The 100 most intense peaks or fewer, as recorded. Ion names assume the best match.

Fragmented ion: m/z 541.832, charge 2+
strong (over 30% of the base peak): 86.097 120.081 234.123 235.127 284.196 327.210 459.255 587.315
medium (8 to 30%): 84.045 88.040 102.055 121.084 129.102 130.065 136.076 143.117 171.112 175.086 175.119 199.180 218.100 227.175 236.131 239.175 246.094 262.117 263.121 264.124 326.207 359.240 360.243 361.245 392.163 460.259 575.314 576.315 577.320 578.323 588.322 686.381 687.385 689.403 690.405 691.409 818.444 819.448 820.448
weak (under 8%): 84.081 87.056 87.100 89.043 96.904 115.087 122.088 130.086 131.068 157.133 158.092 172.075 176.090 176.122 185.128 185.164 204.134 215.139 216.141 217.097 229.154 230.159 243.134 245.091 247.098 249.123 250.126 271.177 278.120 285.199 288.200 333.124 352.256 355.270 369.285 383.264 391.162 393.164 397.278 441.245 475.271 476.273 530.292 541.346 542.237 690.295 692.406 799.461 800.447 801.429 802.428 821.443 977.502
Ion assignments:
m/z 204.13: y2+
m/z 459.26: y5+
m/z 530.29: y6+
m/z 587.32: y7+
m/z 686.38: y8+
m/z 799.46: y9+
m/z 171.11: b2+
m/z 284.20: b3+
m/z 397.28: b4+
m/z 129.10: y1-H2O+
m/z 130.09: y1-NH3+
m/z 441.25: y5-H2O+
m/z 143.12: a2+
m/z 369.29: a4+
m/z 383.26: int LLVG
m/z 84.08: immonium K-NH3
m/z 86.10: immonium L/I
m/z 87.10: immonium L/I isotope
m/z 285.20: b3+ isotope
m/z 460.26: y5+ isotope
m/z 588.32: y7+ isotope
m/z 687.39: y8+ isotope
Ranked matches:
  GLLLVGAPGTGK | 0.99
PTMs: none | Monoisotopic mass: 1081.6495 Da | Explained intensity: 32% | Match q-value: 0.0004 | Stretches of unproven order: G1-L2, P8-T10, G11-K12

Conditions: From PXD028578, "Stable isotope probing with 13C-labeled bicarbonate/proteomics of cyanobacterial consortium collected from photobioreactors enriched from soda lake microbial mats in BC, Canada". The sample: organism: cyanobacterial consortium (Candidatus Phormidium alkaliphilum with heterotrophic bacteria); material: cell pellet; treatment: 13C-bicarbonate (2% 13C); setting: stirred photobioreactor, 16:8 h light:dark. Protease: trypsin. The instrument was Q Exactive, and the fragmentation method was HCD.